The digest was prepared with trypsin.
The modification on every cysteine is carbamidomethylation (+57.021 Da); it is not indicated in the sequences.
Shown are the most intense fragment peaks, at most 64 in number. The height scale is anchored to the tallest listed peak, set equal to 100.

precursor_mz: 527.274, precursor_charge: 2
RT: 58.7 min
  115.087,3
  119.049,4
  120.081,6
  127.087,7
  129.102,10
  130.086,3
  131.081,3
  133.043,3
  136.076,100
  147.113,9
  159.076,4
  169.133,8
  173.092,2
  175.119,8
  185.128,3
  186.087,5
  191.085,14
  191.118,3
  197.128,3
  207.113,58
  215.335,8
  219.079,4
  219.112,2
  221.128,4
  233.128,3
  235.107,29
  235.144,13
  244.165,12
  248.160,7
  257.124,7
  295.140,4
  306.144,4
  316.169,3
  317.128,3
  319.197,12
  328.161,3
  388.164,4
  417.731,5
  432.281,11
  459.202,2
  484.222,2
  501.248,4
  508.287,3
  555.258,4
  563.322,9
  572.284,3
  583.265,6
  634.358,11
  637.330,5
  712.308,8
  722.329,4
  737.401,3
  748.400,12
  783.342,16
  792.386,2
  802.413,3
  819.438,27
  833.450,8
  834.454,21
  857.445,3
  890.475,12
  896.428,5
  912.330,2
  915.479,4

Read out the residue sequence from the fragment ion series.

For precursor m/z 527.274 and charge 2+: neutral mass 1052.533 Da.

From the C-terminus, the y series, with water plus one proton (19.018) as its origin:
y1 147.113: +128.095 = K
y2 248.160: +101.047 = T
y3 319.197: +71.037 = A
y4 432.281: +113.084 = L/I
y5 563.322: +131.041 = M
y6 634.358: +71.036 = A
y7 748.400: +114.042 = N
y8 819.438: +71.038 = A
y9 890.475: +71.037 = A
Beyond the last y ion, up to the whole peptide (MH+): 163.07 = Y

Starting from a proton (1.007), the b series reads from the N-terminus:
b2 235.107: +234.100 = tentatively A + Y, or F + S, or H + P, order unknown
b3 306.144: +71.037 = A

The peptide YAANAMLATK is the match, with a theoretical mass of 1052.532 Da. The mass differences alone cannot distinguish L from I.

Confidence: secure, 99%
Peak assignments: 136.08: immonium Y, 207.11: a2, 235.11: b2, 819.44: y8, 748.40: y7, 319.20: y3, 890.48: y9, 634.36: y6, 432.28: y4, 129.10: y1-H2O, 563.32: y5, 147.11: y1, 248.16: y2, 257.12: internal AAN, 186.09: internal AN, 388.16: internal ANAM, 306.14: b3, 328.16: internal AANA, 130.09: y1-NH3, 185.13: internal LA, 316.17: internal AML, 317.13: internal NAM, 802.41: y8-NH3, 173.09: internal AT